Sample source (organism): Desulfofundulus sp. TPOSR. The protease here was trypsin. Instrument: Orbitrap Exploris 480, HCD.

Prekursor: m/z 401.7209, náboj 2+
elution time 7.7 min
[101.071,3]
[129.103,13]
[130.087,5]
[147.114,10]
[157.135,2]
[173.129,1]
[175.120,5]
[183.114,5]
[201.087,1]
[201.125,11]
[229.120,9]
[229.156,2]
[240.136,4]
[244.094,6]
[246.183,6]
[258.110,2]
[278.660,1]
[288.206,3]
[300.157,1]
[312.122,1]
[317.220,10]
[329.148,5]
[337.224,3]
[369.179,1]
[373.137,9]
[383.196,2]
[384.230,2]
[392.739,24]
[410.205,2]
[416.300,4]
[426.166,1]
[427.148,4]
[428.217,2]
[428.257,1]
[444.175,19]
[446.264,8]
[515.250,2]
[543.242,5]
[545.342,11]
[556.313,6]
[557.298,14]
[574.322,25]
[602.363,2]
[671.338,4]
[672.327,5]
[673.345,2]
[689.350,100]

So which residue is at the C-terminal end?
Residue: lysine (K).

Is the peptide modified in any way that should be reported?
No, nothing to report.

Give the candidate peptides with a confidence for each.
IDQEAVK 0.99

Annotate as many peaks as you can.
* 147.11 = y1
* 246.18 = y2
* 317.22 = y3
* 446.26 = y4
* 574.32 = y5
* 689.35 = y6
* 229.12 = b2
* 129.10 = y1-18
* 130.09 = y1-17
* 229.16 = y2-17
* 428.26 = y4-18
* 556.31 = y5-18
* 557.30 = y5-17
* 278.66 = y5-18^2
* 671.34 = y6-18
* 672.33 = y6-17
* 201.13 = a2
* 201.09 = EA internal
* 244.09 = DQ internal
* 258.11 = QE internal
* 300.16 = EAV internal
* 329.15 = QEA internal
* 373.14 = DQE internal
* 428.22 = QEAV internal
* 444.18 = DQEA internal
* 101.07 = imm. Q

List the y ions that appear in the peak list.
y1, y2, y3, y4, y5 and y6.

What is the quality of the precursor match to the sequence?
With a calculated m/z of 401.7189, the error comes to +5.0 ppm.